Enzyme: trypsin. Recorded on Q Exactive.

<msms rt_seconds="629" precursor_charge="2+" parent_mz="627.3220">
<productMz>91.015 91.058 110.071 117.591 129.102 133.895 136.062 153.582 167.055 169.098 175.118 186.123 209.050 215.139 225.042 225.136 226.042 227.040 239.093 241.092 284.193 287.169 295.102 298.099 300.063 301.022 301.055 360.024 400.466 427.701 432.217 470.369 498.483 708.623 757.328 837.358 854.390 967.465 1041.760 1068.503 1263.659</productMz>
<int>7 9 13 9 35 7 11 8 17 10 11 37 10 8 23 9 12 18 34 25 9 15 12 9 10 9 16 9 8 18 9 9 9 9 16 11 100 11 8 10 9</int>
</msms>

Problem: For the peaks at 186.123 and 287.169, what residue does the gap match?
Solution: The observed gap, 101.046, agrees with the residue mass of threonine (T), 101.048.

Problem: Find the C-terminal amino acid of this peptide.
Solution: Arginine (R)

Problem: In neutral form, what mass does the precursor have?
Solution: It is 1252.629 Da, since (m/z − 1.00728) × 2 gives that value.

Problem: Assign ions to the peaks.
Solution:
110.07	imm(H)
169.10	b2-17
175.12	y1
186.12	b2
215.14	internal TL
287.17	b3
427.70	y8^2
432.22	y4
757.33	y7
837.36	y8-17
854.39	y8
967.47	y9
1068.50	y10

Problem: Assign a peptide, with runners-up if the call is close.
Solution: GKTLPGHMGAER (99%)

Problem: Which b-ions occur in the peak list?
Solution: b2 and b3.

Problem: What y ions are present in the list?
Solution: y1, y4, y7, y8, y9 and y10.

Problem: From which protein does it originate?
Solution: Large ribosomal subunit protein uL3 (rplC, A0A0K2G9U3), residues 155 to 166.